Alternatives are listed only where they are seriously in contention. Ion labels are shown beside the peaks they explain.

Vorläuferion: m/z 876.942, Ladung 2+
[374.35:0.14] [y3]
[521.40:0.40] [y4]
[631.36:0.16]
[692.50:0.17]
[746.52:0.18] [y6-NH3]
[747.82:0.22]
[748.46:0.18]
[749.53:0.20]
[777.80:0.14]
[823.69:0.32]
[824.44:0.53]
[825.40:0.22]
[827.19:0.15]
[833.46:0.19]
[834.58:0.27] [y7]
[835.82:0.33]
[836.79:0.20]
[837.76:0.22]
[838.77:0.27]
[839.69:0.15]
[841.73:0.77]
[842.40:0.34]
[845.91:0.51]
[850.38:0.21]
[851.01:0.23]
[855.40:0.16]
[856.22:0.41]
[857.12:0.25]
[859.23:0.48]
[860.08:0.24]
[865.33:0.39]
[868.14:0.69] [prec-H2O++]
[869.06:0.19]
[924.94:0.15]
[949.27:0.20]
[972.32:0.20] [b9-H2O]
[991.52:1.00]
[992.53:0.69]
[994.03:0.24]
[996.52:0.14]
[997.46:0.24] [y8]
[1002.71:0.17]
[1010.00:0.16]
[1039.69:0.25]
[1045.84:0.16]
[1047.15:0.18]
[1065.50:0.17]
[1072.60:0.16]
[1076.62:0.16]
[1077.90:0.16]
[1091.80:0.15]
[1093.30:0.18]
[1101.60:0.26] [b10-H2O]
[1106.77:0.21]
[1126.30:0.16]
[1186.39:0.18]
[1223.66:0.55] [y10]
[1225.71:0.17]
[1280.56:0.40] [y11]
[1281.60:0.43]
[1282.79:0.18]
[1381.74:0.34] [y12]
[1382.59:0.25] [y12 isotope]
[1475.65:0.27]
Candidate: EELTGPEYAELFINK
Reliability: 99%
Lower-ranked matches: none
Molecular formula: C80H121N17O27
Calculated mass: 1751.8618 Da
Share of listed intensity explained: 22%
Bond coverage: 7 of 14
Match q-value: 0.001
Measured neutral mass: 1751.869 Da
Order not fixed by the main ion series: E1-L3, P6-E7, A9-L11, I13-K15

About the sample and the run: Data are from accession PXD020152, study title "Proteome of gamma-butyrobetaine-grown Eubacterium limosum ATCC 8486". Species sampled: Eubacterium limosum. Protease for the digest: trypsin. Instrument: Orbitrap Fusion. MS2 resolution: low (0.5 m/z tolerance).